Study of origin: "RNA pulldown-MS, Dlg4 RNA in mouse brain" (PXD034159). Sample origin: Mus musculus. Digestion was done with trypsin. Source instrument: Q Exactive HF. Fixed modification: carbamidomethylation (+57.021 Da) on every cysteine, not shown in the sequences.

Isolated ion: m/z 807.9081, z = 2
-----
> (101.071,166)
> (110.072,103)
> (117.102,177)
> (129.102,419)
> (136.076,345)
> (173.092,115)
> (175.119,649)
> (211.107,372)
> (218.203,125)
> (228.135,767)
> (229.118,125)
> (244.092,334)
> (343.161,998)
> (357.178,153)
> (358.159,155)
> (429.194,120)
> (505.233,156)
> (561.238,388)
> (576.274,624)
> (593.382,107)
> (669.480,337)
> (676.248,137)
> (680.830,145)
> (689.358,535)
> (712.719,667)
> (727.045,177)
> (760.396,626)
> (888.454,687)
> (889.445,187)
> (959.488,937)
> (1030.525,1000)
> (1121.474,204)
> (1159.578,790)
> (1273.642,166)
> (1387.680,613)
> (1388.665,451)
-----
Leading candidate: VQDLEAAQALAQSDR 99%
PTMs: none | Elemental formula: C66H111N21O26 | Mass error: +0.5 ppm | Share of listed intensity explained: 69% | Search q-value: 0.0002 | Protein match: Unconventional myosin-Vb (Myo5b, P21271) | Species: Mus musculus | Residues whose order the peaks leave open: V1-Q2, Q12-D14
Labelled peaks: {"y10": 1030.525, "b3": 343.161, "y9": 959.488, "y11": 1159.578, "b2": 228.135, "y8": 888.454, "y1": 175.119, "y7": 760.396, "y5": 576.274, "y13": 1387.680, "y6": 689.358, "b2-NH3": 211.107, "internal-QD": 244.092, "Q immonium": 101.071, "y4": 505.233, "internal-DLE": 358.159, "internal-QDL": 357.178, "internal-DL": 229.118}